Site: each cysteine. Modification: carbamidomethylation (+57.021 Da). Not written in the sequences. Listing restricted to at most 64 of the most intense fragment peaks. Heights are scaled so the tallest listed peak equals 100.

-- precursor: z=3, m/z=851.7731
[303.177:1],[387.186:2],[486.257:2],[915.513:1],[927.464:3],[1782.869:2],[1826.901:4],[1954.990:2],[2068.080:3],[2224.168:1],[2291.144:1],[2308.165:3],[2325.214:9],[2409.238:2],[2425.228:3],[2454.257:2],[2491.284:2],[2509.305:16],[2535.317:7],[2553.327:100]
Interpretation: VETGVLKPGMVVTFAPVNVTTEVK plus a calcium ion in place of two protons (+37.947 Da), site not determined, toss-up
Interpreted peaks: 2553.327 precursor, 2325.214 y(22), 1826.901 y(17), 2308.165 b(22), 2068.080 y(19), 2454.257 y(23), 1954.990 y(18), 387.186 b(4), 486.257 b(5), 2291.144 b(22)-NH3, 2224.168 y(21)

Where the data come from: The origin of the sample is Homo sapiens. Digestion: trypsin. Run on Q Exactive. Processing: isotope clusters collapsed and converted to charge 1; other peaks left as measured.